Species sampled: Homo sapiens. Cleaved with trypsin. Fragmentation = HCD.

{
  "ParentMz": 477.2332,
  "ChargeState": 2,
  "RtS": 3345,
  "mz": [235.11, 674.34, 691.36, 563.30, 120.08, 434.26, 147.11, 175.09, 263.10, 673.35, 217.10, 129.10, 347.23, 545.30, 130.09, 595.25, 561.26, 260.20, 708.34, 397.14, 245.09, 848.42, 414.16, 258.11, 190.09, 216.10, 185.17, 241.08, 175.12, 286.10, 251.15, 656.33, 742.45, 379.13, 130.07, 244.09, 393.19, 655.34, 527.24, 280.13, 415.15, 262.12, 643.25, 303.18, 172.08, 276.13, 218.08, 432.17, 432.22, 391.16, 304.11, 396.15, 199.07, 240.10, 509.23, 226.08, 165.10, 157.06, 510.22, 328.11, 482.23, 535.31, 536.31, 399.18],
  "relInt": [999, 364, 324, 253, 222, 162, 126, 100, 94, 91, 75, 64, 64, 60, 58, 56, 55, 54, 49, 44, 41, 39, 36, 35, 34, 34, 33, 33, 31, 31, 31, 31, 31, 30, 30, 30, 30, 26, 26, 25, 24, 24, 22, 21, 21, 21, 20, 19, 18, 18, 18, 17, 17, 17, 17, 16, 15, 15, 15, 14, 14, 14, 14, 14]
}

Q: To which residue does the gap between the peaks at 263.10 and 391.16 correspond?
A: Difference 128.06, in line with glutamine (Q) (residue mass 128.06).

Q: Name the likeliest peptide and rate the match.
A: DFQESSIK - confident, 99%

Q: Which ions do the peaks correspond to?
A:
147.11 → y1+
260.20 → y2+
347.23 → y3+
434.26 → y4+
563.30 → y5+
691.36 → y6+
263.10 → b2+
391.16 → b3+
129.10 → y1-H2O+
130.09 → y1-NH3+
545.30 → y5-H2O+
673.35 → y6-H2O+
674.34 → y6-NH3+
245.09 → b2-H2O+
235.11 → a2+
240.10 → internal-QE-H2O
258.11 → internal-QE
276.13 → internal-FQ
286.10 → internal-ESS-H2O
304.11 → internal-ESS
432.17 → internal-QESS
120.08 → imm. F

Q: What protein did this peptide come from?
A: BRCA1-A complex subunit RAP80 (UIMC1, Q96RL1), residues 375 to 382.

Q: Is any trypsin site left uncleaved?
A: There are none.

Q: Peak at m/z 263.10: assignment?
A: m/z 263.10 is b2+: the first 2 residues (DF), charge 1+.